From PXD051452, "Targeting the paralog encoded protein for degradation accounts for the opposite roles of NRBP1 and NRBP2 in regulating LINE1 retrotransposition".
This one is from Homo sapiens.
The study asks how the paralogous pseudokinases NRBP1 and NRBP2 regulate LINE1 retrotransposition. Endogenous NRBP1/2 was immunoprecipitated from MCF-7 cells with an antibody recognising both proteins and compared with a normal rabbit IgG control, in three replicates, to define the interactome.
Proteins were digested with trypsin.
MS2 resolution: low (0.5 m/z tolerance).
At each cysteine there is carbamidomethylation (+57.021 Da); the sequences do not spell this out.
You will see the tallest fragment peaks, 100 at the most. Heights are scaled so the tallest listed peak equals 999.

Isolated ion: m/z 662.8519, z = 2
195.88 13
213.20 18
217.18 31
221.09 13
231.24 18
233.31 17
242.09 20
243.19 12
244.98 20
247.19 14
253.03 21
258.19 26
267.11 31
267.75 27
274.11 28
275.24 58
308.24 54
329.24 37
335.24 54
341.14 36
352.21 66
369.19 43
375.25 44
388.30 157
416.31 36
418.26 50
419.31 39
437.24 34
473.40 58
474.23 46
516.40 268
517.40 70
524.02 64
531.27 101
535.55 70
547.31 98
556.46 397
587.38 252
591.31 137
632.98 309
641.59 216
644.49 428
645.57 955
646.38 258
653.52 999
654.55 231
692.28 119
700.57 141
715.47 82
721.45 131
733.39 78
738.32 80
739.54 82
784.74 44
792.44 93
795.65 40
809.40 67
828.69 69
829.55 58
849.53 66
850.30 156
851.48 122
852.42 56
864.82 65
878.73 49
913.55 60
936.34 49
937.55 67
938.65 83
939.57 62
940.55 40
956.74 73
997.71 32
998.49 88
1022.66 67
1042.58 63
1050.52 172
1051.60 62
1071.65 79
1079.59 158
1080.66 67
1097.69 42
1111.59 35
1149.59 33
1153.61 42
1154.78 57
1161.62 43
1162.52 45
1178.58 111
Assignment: [+26.0157]-NNNQQLAQLQK
How sure: 0.80
Peaks accounted for: 275.24 (y2 +QK); 388.30 (y3 +L); 516.40 (y4 +Q); 587.38 (y5 +A); 700.57 (y6 +L); 369.19 (b3 +[+26.0157]-NNN); 738.32 (b6 +QQL); 809.40 (b7 +A); 937.55 (b8 +Q); 1050.52 (b9 +L); 1178.58 (b10 +Q); 258.19 (y2-NH3); 352.21 (b3-NH3); 721.45 (b6-NH3); 792.44 (b7-NH3); 1161.62 (b10-NH3); 341.14 (a3); 653.52 (precursor-H2O^2); 517.40 (y4 13C); 1051.60 (b9 13C)